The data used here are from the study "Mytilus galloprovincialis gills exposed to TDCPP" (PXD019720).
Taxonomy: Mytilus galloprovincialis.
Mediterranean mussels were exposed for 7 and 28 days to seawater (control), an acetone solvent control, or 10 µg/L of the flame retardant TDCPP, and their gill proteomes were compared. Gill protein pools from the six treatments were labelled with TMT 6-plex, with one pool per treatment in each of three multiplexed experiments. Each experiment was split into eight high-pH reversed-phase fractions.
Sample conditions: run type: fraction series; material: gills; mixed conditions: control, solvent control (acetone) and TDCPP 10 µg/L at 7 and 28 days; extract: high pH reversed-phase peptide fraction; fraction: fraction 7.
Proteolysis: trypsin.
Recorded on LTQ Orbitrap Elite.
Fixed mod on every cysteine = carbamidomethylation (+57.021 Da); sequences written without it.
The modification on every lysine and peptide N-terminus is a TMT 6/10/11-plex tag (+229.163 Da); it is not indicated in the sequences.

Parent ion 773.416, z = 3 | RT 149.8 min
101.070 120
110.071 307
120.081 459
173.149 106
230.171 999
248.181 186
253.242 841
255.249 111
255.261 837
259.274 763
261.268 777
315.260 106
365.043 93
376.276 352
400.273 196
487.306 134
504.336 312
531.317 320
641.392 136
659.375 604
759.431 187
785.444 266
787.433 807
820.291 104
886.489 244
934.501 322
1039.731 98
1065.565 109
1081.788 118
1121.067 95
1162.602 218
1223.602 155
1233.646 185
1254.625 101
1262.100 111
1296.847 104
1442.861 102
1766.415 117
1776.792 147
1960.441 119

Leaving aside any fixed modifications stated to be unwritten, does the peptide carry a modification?
No.

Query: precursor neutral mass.
2317.226 Da; that is (m/z − 1.00728) times 3.

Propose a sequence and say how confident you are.
  GLMQQFIDAAQTGSHQK, very strong, 99%

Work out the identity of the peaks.
imm(Q) = 101.070, imm(H) = 110.071, imm(F) = 120.081, whole tag = 230.171, y1 = 376.276, b2 = 400.273, y2-NH3 = 487.306, y2 = 504.336, b3 = 531.317, y3 = 641.392, b4 = 659.375, y5 = 785.444, b5 = 787.433, y6 = 886.489, b6 = 934.501, b8 = 1162.602, b9 = 1233.646, y10-NH3 = 1254.625

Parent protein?
carbonyl reductase (NADPH) (MGAL_10B076984, A0A8B6HLT3), residues 365 to 381; it is shared, with other genes numbering 1.

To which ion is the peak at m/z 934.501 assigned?
Ion b6 is the peak at m/z 934.501: the first 6 residues (GLMQQF), charge 1+.

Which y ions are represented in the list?
y1, y2, y3, y5 and y6.

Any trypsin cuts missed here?
There are none.